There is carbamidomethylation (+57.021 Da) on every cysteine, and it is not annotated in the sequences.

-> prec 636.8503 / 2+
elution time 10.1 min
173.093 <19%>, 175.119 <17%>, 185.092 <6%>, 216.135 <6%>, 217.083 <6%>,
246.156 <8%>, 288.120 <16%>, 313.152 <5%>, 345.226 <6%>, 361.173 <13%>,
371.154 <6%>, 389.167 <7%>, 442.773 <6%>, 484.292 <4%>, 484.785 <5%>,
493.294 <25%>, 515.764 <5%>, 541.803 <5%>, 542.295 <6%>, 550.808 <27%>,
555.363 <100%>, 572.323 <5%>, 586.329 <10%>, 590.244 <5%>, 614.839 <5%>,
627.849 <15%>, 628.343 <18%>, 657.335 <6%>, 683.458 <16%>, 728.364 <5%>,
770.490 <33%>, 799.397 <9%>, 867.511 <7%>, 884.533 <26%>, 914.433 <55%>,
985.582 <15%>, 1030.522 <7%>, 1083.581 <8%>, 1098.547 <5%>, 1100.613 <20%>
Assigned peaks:
- 175.119: y1 +R
- 246.156: y2 +A
- 345.226: y3 +V
- 555.363: y5 +PI
- 683.458: y6 +K
- 770.490: y7 +S
- 884.533: y8 +N
- 442.773: y8^2
- 985.582: y9 +T
- 493.294: y9^2
- 1100.613: y10 +D
- 550.808: y10^2
- 586.329: y11^2 +A
- 173.093: b2 +TA
- 288.120: b3 +D
- 389.167: b4 +T
- 590.244: b6 +NS
- 867.511: y8-NH3
- 484.292: y9-H2O^2
- 484.785: y9-NH3^2
- 1083.581: y10-NH3
- 541.803: y10-H2O^2
- 542.295: y10-NH3^2
- 371.154: b4-H2O
- 361.173: a4
- 627.849: p-H2O^2
- 628.343: p-NH3^2
- 216.135: internal SK
- 217.083: internal DT
Possible peptides:
1. TADTNSKPIVAR	0.99
Modified residues: none
Chemical formula: C53H93N17O19
Error: +2.1 ppm
Share of listed intensity explained: 80%

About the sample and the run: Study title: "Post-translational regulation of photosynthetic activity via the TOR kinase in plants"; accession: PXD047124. Source species: Nicotiana benthamiana. Sample details: material: leaf; treatment: vehicle (DMSO). For digestion, trypsin was used. Instrument: Q Exactive, HCD.